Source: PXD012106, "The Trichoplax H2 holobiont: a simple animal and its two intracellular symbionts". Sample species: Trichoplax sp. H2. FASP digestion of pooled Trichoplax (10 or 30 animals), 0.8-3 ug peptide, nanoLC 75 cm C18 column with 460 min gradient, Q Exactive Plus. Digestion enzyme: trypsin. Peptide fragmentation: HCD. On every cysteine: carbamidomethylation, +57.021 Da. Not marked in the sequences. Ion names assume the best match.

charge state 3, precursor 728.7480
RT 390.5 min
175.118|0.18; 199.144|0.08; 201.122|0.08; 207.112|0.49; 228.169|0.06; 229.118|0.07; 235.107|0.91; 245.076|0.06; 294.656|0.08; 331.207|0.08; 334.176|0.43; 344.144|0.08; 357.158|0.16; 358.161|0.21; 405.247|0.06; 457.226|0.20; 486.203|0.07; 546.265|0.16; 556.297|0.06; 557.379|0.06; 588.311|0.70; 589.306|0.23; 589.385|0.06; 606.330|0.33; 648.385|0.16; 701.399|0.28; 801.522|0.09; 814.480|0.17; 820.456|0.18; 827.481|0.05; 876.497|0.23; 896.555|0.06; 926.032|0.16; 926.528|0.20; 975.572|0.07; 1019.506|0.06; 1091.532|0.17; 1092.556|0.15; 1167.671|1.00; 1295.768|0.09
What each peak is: 175.118 is y1+ +R, 331.207 is y3+ +GV, 557.379 is y5+ +LL, 896.555 is y8+ +PLE, 1167.671 is y11+ +PSS, 1295.768 is y12+ +K, 648.385 is y12++, 876.497 is y16++, 926.032 is y17++ +V, 975.572 is y18++ +V, 235.107 is b2+ +YA, 334.176 is b3+ +V, 207.112 is a2+, 199.144 is int. VV, 201.122 is int. LD-CO, 228.169 is int. VK, 229.118 is int. LD, 245.076 is int. DE, 344.144 is int. DEV, 358.161 is int. LDE, 457.226 is int. VLDE, 926.528 is y17++ isotope
Match: YAVVLDEVKPSSPLELLGVR (confidence 0.90)
Chemical formula: C100H166N24O30
Theoretical neutral mass: 2183.2202 Da